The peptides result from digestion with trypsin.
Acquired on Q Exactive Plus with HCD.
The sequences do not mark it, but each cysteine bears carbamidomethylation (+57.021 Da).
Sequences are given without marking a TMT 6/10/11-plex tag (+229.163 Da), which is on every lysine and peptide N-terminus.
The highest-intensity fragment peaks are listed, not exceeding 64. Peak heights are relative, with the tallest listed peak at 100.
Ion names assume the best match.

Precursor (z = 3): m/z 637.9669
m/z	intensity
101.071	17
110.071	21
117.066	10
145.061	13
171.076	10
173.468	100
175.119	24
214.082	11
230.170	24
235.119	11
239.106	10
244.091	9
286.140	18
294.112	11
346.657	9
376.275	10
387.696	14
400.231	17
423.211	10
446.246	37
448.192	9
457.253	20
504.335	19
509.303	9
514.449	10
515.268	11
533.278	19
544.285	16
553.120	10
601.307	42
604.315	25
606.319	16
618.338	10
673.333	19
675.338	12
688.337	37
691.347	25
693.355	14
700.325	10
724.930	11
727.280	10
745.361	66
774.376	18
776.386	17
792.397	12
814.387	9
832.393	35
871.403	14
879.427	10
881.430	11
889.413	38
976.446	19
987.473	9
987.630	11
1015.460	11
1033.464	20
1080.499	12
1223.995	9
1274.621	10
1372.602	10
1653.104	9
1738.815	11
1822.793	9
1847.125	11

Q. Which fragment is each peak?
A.
* 175.119 = y(1)
* 400.231 = y(4)
* 457.253 = y(5)
* 544.285 = y(6)
* 601.307 = y(7)
* 688.337 = y(8)
* 745.361 = y(9)
* 832.393 = y(10)
* 889.413 = y(11)
* 976.446 = y(12)
* 1033.464 = y(13)
* 446.246 = b(2)
* 533.278 = b(3)
* 604.315 = b(4)
* 691.347 = b(5)
* 792.397 = b(6)
* 879.427 = b(7)
* 1080.499 = b(10)
* 814.387 = y(10)-H2O
* 871.403 = y(11)-H2O
* 1015.460 = y(13)-H2O
* 515.268 = b(3)-H2O
* 673.333 = b(5)-H2O
* 117.066 = internal SG-CO
* 145.061 = internal SG
* 230.170 = tag ion

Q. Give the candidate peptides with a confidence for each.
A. TN(deam)SASTSGSGSGSGSGPGAR
ID confidence: 98%

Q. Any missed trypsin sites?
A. No missed cleavages.